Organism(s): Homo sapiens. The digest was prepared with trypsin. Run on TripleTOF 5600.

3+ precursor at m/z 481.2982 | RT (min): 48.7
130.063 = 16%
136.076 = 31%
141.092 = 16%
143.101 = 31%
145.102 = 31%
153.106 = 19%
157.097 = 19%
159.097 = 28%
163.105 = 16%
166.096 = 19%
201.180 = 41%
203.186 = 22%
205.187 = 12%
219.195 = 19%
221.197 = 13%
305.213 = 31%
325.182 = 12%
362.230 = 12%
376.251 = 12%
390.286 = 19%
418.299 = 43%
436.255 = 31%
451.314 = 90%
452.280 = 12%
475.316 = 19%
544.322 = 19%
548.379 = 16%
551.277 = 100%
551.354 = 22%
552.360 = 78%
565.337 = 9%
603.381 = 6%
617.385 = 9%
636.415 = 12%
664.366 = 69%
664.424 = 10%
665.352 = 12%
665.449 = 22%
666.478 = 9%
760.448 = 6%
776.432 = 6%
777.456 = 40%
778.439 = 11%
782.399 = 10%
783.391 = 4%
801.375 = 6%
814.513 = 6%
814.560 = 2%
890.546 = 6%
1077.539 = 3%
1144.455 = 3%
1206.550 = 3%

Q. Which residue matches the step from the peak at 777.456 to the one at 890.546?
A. Spacing 113.090 -> leucine or isoleucine (L/I), residue mass 113.084.

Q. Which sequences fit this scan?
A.
1) [iTRAQ8plex]-MDLLLTK[iTRAQ8plex] 0.90

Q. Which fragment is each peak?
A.
mz,ion
305.213,tag ion
436.255,b1
451.314,y1
551.277,b2
552.360,y2
664.366,b3
665.449,y3
777.456,b4
890.546,b5

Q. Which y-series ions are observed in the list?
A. y1, y2 and y3.